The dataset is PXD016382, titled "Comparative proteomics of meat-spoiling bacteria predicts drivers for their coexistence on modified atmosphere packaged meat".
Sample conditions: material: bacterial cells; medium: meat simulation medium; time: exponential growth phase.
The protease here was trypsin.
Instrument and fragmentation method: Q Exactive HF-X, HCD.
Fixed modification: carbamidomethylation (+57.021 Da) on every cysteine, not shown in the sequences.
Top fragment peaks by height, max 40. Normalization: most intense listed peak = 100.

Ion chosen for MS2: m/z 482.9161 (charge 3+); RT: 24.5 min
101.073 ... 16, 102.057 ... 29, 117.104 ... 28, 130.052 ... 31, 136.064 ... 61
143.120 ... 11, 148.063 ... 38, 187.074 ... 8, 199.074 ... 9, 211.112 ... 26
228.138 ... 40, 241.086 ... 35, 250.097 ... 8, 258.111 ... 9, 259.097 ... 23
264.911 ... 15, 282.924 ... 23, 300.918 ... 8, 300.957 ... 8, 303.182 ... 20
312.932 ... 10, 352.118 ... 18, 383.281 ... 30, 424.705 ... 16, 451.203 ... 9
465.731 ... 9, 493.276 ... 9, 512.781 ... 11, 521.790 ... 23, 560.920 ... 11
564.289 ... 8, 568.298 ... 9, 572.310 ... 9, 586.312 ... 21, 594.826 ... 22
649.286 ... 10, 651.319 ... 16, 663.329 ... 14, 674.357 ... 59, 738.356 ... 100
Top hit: RIIKEESEGEQE
Conf.: highly likely, 90%
Other possibilities: -
Modifications: none | Molecular formula: C59H99N17O25 | Error: +18.4 ppm | Intensity explained: 28% | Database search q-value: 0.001 | Taxon: Brochothrix thermosphacta | Residues whose order the peaks leave open: R1-I3, K4-E8
Identified fragments:
101.073 imm(Q)
102.057 imm(E)
130.052 y(1)-H2O
148.063 y(1)
258.111 y(2)-H2O
259.097 y(2)-NH3
383.281 b(3)
493.276 b(8)^2+
512.781 b(9)-H2O^2+
521.790 b(9)^2+
586.312 b(10)^2+
Probably mixed in: VQSSIEM[+15.9949]R (2+), giving b(2) 228.138, y(3) 451.203, y(4) 564.289, y(5) 651.319, y(6) 738.356